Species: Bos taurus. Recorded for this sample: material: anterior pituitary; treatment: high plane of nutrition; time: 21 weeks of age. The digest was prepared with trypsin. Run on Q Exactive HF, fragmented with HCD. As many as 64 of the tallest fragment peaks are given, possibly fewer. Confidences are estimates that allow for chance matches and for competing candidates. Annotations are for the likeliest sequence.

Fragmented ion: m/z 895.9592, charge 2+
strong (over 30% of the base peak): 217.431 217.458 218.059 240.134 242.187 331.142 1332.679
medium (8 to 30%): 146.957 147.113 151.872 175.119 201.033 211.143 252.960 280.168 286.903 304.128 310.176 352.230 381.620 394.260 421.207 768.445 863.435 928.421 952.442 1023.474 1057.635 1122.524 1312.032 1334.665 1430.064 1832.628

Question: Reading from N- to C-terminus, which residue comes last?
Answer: K (lysine).

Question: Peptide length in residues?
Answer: 16 residues long.

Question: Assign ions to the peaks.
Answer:
147.113: y1 +K
310.176: y2 +Y
952.442: y8
1023.474: y9 +A
1332.679: y12 +PIV
218.059: b2 +GC(+57.02)
331.142: b3 +L
768.445: b7
421.207: y3-H2O
211.143: internal PI
242.187: internal LK

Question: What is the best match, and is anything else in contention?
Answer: {"GC(+57.02)LKPIVAGDQNVEYK": 0.99}

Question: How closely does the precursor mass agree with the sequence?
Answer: Calc. m/z 895.9589, error +0.3 ppm.

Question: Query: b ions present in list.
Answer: b2, b3 and b7.